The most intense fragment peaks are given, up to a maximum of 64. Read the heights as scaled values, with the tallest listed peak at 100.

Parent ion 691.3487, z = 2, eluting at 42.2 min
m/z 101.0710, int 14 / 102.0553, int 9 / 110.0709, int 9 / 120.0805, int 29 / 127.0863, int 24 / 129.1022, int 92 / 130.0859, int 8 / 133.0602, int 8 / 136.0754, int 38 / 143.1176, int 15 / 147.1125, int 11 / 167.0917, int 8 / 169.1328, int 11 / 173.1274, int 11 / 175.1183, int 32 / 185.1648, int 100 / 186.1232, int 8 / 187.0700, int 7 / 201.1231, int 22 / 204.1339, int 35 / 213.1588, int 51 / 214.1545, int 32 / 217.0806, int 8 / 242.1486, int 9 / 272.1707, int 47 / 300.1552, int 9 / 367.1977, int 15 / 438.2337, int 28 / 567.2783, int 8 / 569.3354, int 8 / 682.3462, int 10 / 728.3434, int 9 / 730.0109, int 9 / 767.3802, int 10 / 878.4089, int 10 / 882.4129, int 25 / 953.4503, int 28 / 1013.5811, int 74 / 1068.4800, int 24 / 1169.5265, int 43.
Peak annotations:
m/z 102.0553: E immonium
m/z 129.1022: y1-H2O
m/z 130.0859: y1-NH3
m/z 136.0754: Y immonium
m/z 147.1125: y1
m/z 173.1274: SL-CO internal
m/z 185.1648: a2
m/z 186.1232: y2-H2O
m/z 187.0700: DA internal
m/z 201.1231: SL internal
m/z 204.1339: y2
m/z 213.1588: b2
m/z 217.0806: TD internal
m/z 367.1977: y3
m/z 438.2337: y4
m/z 567.2783: y5
m/z 682.3462: parent-H2O²⁺
m/z 767.3802: y7
m/z 882.4129: y8
m/z 953.4503: y9
m/z 1068.4800: y10
m/z 1169.5265: y11
Best hit: VLTDADSLEAYGK
Certainty: confident, 99%
Other candidates: nothing close
Modified residues: none
Formula: C60H96N14O23
Calculated mass: 1380.6773 Da
Error: +4.0 ppm
Explained intensity: 62%
Bond coverage: 10 of 12
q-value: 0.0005
Neutral mass: 1380.683 Da
Order not fixed by the main ion series: V1-L2, S7-L8

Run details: Enzyme: trypsin. MS/MS on Q Exactive, fragmentation by HCD.